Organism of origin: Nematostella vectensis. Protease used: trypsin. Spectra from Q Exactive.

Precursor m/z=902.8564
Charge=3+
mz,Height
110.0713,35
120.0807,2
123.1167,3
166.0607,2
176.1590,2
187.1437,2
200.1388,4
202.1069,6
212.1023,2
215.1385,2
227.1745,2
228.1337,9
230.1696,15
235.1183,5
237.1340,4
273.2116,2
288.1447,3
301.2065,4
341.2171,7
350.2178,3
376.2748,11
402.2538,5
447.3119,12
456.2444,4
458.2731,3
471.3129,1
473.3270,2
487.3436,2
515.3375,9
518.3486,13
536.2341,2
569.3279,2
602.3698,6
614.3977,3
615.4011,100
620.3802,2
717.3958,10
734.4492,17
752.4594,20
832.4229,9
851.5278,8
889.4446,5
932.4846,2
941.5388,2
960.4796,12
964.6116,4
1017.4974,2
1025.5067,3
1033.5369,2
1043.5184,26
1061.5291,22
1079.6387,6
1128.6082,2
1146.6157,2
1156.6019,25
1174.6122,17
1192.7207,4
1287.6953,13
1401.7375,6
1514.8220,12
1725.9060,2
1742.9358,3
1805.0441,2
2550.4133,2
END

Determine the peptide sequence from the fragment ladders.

Precursor record: m/z 902.8564 | charge 3+ | neutral mass 2705.547 Da.

From a start of water plus a proton (19.018), the y ions read from the C-terminal end:
y1 376.2748: +357.2570 = K(+229.16)
y2 447.3119: +71.0371 = A
y3 518.3486: +71.0367 = A
y4 615.4011: +97.0525 = P
y5 752.4594: +137.0583 = H
y6 851.5278: +99.0684 = V
y7 964.6116: +113.0838 = L/I
y8 1079.6387: +115.0271 = D
y9 1192.7207: +113.0820 = L/I
Interval from the last y ion to the full peptide (MH+): 1513.83 = a stretch of undetermined residues

b ladder as read from the N-terminus, with a proton (1.007) as the base:
b1 301.2065: +300.1992 = A with the terminal +229.16
b2 402.2538: +101.0473 = T
b3 515.3375: +113.0837 = L/I
b4 602.3698: +87.0323 = S
b5 717.3958: +115.0260 = a mass that would fit D
b6 832.4229: +115.0271 = D
b7 889.4446: +57.0217 = G
b8 960.4796: +71.0350 = A
b9 1061.5291: +101.0495 = T
b10 1174.6122: +113.0831 = L/I
b11 1287.6953: +113.0831 = L/I
b12 1401.7375: +114.0422 = N
b13 1514.8220: +113.0845 = L/I
b15 1742.9358: +228.1138 = maybe D + L/I, or E + V; order not shown

Reading, N- to C-terminus: [TMT6plex]-ATLS<gap 115.0260>DGATLLNLLDLVHPAAK[TMT6plex] (unresolved stretches are given as masses). Any L could be I.

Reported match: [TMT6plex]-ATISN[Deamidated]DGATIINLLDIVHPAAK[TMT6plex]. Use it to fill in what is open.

115.0260 = N[Deamidated] (calculated 115.027)
The peptide's calculated mass is 2705.537 Da.

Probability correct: 99%
What each peak is: 376.2748 [y1 +K[TMT6plex]]; 447.3119 [y2 +A]; 518.3486 [y3 +A]; 615.4011 [y4 +P]; 752.4594 [y5 +H]; 851.5278 [y6 +V]; 964.6116 [y7 +I]; 1079.6387 [y8 +D]; 1192.7207 [y9 +L]; 301.2065 [b1 +[TMT6plex]-A]; 402.2538 [b2 +T]; 515.3375 [b3 +I]; 602.3698 [b4 +S]; 717.3958 [b5 +N[Deamidated]]; 832.4229 [b6 +D]; 889.4446 [b7 +G]; 960.4796 [b8 +A]; 1061.5291 [b9 +T]; 1174.6122 [b10 +I]; 1287.6953 [b11 +I]; 1401.7375 [b12 +N]; 1514.8220 [b13 +L]; 1742.9358 [b15 +LD]; 1043.5184 [b9-H2O]; 1156.6019 [b10-H2O]; 1725.9060 [b15-NH3]; 273.2116 [a1]; 487.3436 [a3]; 932.4846 [a8]; 1033.5369 [a9]; 1146.6157 [a10]; 187.1437 [internal TI-CO]; 200.1388 [internal IN-CO]; 215.1385 [internal TI]; 227.1745 [internal II]; 228.1337 [internal IN]; 235.1183 [internal HP]; 237.1340 [internal VH]; 341.2171 [internal IIN]; 350.2178 [internal IVH]; 456.2444 [internal NLLD]; 110.0713 [imm H]; 230.1696 [intact tag]